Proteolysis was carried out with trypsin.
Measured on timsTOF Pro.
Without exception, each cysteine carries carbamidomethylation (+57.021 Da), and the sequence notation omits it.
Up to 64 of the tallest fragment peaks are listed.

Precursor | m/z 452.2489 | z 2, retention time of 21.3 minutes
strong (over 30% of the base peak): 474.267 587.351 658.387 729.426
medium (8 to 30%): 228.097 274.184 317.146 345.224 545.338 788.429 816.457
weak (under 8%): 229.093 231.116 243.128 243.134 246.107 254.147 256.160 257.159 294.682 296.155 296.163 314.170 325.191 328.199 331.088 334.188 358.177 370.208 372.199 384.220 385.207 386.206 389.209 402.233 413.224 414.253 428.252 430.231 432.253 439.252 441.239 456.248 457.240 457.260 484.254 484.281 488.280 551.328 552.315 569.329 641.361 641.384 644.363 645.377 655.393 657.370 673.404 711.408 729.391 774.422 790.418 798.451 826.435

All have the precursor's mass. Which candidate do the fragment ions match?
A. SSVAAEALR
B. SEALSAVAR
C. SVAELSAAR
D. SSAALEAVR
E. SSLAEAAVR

D: SSAALEAVR.

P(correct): 99%
Peak assignments:
658.387 y6
587.351 y5
474.267 y4
729.426 y7
345.224 y3
274.184 y2
816.457 y8
228.097 b3-H2O
317.146 b4
246.107 b3
328.199 y3-NH3
314.170 ALE internal
798.451 y8-H2O
457.240 y4-NH3
257.159 y2-NH3
243.134 LE internal
385.207 AALE internal
641.361 y6-NH3
402.233 a5
430.231 b5
711.408 y7-H2O
296.163 ALE-H2O internal